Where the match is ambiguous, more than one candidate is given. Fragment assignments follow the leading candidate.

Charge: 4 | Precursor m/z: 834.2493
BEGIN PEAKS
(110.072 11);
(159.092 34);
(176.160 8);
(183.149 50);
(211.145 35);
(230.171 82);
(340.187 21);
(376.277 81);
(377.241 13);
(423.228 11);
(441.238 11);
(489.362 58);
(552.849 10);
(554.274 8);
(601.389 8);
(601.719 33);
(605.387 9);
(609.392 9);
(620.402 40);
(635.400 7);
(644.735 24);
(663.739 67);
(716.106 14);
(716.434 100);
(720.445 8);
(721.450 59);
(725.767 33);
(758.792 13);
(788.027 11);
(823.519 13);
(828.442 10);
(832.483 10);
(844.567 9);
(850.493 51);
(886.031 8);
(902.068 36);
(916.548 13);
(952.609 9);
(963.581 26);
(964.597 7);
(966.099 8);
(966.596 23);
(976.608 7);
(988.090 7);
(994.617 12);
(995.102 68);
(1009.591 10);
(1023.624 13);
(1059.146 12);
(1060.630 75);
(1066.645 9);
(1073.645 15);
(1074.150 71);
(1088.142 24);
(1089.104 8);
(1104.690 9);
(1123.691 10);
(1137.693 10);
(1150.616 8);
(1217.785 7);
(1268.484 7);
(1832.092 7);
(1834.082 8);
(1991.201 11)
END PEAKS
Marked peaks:
m/z 376.277: y1 +K(tmt)
m/z 489.362: y2 +I
m/z 620.402: y3 +M
m/z 721.450: y4 +T
m/z 850.493: y5 +E
m/z 963.581: y6 +L
m/z 1060.630: y7 +P
m/z 377.241: b1 +(tmt)-F
m/z 1104.690: b5
m/z 552.849: b5^2
m/z 1217.785: b6 +I
m/z 609.392: b6^2
m/z 788.027: b7^2 +K(tmt)
m/z 844.567: b8^2 +L
m/z 902.068: b9^2 +D
m/z 601.719: b9^3
m/z 966.596: b10^2 +E
m/z 644.735: b10^3
m/z 995.102: b11^2 +G
m/z 663.739: b11^3
m/z 1088.142: b12^2 +W
m/z 725.767: b12^3
m/z 1137.693: b13^2 +V
m/z 758.792: b13^3
m/z 832.483: y5-H2O
m/z 183.149: internal PL-CO
m/z 211.145: internal PL
m/z 340.187: internal PLE
m/z 441.238: internal PLET
m/z 159.092: Imm-W
m/z 230.171: tag ion
Matches: {"(tmt)-FLK(tmt)EQIK(tmt)LDEGWVPLETMIK(tmt)": 0.99}
Modified residues: a TMT 6/10/11-plex tag on the N-terminus, a TMT 6/10/11-plex tag on K3, a TMT 6/10/11-plex tag on K7 and a TMT 6/10/11-plex tag on K20
Formula: C145[13C]16H261N29[15N]4O39S
Precursor error: +2.6 ppm
Explained intensity: 69%
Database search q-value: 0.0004
Protein: Lupus La protein homolog (Ssb, P32067)
Neutral mass: 3332.968 Da

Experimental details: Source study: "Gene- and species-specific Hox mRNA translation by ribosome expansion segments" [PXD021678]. This sample is of Mus musculus origin. Sample conditions: strain: C3H/10T1/2; material: cell lysate; extract: 4xS1m aptamer RNA pulldown, RNase A eluate. The proteins underwent trypsin digestion. Recorded with HCD fragmentation (instrument: LTQ Orbitrap Elite).